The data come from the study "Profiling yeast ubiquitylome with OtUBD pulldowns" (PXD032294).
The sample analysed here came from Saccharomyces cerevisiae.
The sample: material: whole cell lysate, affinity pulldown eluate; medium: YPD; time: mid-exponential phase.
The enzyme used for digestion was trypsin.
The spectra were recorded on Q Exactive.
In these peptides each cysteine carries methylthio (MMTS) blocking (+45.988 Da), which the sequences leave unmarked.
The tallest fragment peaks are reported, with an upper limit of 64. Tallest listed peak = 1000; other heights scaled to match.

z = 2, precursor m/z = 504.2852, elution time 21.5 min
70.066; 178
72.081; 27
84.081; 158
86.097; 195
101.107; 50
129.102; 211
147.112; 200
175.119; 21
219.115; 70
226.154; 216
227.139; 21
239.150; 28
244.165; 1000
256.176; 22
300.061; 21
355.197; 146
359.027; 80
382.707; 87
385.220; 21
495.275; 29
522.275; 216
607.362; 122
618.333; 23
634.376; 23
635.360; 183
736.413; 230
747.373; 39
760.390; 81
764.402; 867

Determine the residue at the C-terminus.
Lysine, written K.

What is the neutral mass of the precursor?
M = (m/z − 1.00728) × 2 = 1006.556 Da.

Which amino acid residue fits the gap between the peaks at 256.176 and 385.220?
Spacing 129.044 -> glutamate (E), residue mass 129.043.

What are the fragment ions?
70.066 immonium P, 72.081 immonium V, 84.081 immonium K-NH3, 86.097 immonium L/I, 101.107 immonium K, 129.102 y1-H2O+, 147.112 y1+, 226.154 y2-H2O+, 227.139 y2-NH3+, 239.150 b2-NH3+, 244.165 y2+, 256.176 b2+, 355.197 y3-H2O+, 382.707 b6++, 385.220 b3+, 495.275 precursor-H2O++, 522.275 b4+, 607.362 a5+, 618.333 b5-NH3+, 635.360 b5+, 736.413 a6+, 747.373 b6-NH3+, 764.402 b6+

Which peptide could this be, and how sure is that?
VREHIEPK
How sure: high, 99%
Next best: none found